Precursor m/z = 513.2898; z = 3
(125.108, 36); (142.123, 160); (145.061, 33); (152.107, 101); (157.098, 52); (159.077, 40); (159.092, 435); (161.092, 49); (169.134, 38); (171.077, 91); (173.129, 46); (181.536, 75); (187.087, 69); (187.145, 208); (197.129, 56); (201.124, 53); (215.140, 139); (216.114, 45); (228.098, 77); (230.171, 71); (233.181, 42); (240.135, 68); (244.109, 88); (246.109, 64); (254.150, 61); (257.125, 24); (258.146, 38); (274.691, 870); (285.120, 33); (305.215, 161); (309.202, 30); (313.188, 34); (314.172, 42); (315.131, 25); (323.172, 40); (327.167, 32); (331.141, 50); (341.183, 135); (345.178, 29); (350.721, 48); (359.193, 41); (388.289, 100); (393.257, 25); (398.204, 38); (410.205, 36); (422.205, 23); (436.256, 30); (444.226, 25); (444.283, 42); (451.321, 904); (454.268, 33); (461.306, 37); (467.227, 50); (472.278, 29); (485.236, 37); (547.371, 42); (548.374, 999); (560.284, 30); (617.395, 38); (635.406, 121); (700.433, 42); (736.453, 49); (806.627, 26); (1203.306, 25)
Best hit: LTGSLSGWTSPK[TMTpro]
Match probability: 99%
Alternative assignments: none
Mods: a TMTpro tag on K12
Monoisotopic mass: 1536.8472 Da
Intensity explained: 76%
Bond coverage: 7 of 11
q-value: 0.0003
Protein match: Aconitate hydratase, mitochondrial (Aco2, Q99KI0)
Protein positions: 234-245
Protein's organism: Mus musculus
Observed mass: 1536.848 Da
Peak labels:
* 145.061 = GS internal
* 159.077 = TG internal
* 159.092 = imm W
* 173.129 = SL-CO internal
* 187.145 = a2
* 197.129 = b2-H2O
* 201.124 = SL internal
* 215.140 = b2
* 216.114 = GW-CO internal
* 228.098 = TGS-H2O internal
* 240.135 = GSL-H2O internal
* 244.109 = GW internal
* 246.109 = TGS internal
* 254.150 = b3-H2O
* 258.146 = GSL internal
* 274.691 = y2^2
* 305.215 = intact tag
* 309.202 = y3-H2O^2
* 331.141 = SGW internal
* 341.183 = b4-H2O
* 345.178 = GSLS internal
* 359.193 = b4
* 444.226 = LSGW internal
* 444.283 = a5
* 451.321 = y1
* 454.268 = b5-H2O
* 472.278 = b5
* 548.374 = y2
* 617.395 = y3-H2O
* 635.406 = y3
* 736.453 = y4

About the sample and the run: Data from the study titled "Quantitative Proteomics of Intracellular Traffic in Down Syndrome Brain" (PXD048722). Organism: Mus musculus. Experimental condition: strain: Ts65Dn x B6C3F1 offspring; material: cerebral cortex synaptic fraction; extract: Triton-insoluble synaptic fraction. Digested with trypsin. Instrument of acquisition: Orbitrap Fusion.